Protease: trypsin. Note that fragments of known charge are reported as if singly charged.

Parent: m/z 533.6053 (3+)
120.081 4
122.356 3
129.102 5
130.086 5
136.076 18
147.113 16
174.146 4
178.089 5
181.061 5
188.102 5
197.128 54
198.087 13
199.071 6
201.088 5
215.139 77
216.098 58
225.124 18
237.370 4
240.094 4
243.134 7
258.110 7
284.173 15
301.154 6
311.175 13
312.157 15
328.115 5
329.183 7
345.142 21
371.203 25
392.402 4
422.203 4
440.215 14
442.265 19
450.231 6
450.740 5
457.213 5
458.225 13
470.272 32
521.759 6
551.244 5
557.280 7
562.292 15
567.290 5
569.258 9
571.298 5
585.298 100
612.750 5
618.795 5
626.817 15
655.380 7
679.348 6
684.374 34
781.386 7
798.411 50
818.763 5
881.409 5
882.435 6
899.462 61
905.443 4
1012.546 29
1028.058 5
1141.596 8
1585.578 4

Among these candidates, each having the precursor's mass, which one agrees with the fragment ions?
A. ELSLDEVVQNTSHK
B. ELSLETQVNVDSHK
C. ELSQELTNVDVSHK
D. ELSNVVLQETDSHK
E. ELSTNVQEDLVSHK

C
Matches (b and y ions) = 4 for A, 6 for B, 14 for C, 5 for D and 5 for E.

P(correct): 99%
Ions assigned: 147.113: y1, 284.173: y2, 371.203: y3, 470.272: y4, 585.298: y5, 684.374: y6, 798.411: y7, 899.462: y8, 450.231: y8++, 1012.546: y9, 1141.596: y10, 571.298: y10++, 243.134: b2, 458.225: b4, 129.102: y1-H2O, 130.086: y1-NH3, 567.290: y5-H2O, 781.386: y7-NH3, 882.435: y8-NH3, 562.292: y10-H2O++, 626.817: y11-NH3++, 225.124: b2-H2O, 312.157: b3-H2O, 440.215: b4-H2O, 569.258: b5-H2O, 215.139: a2, 188.102: SQ-CO internal, 198.087: SQ-H2O internal, 216.098: SQ internal, 258.110: QE internal, 329.183: LSQ internal, 345.142: SQE internal